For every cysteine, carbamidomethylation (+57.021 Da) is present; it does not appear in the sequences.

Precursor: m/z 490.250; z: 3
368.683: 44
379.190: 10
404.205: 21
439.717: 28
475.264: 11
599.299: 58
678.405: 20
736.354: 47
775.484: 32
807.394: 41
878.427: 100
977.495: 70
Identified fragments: y5 at 599.299 | y6 at 736.354 | y6^2+ at 368.683 | y7 at 807.394 | y7^2+ at 404.205 | y8 at 878.427 | y8^2+ at 439.717 | y9 at 977.495
First choice: TYNIVAAHGYFGR (confidence 0.90)
Monoisotopic mass: 1467.7259 Da | Intensity explained: 85% | Bond coverage: 5 of 12 | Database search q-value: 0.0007 | Protein match: Photosystem II protein D1 (psbA, P83755) | Location: 245-257 | Termini: one end was not made by the enzyme | Order not shown by the fragments: T1-I4, G9-R13

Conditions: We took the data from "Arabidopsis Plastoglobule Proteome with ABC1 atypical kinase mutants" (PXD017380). Sample from Arabidopsis thaliana. Recorded for this sample: strain: Col-0; time: 2.5 weeks growth; medium: soil, 16 hour photoperiod. The enzyme used for digestion was trypsin. Measured on Q Exactive.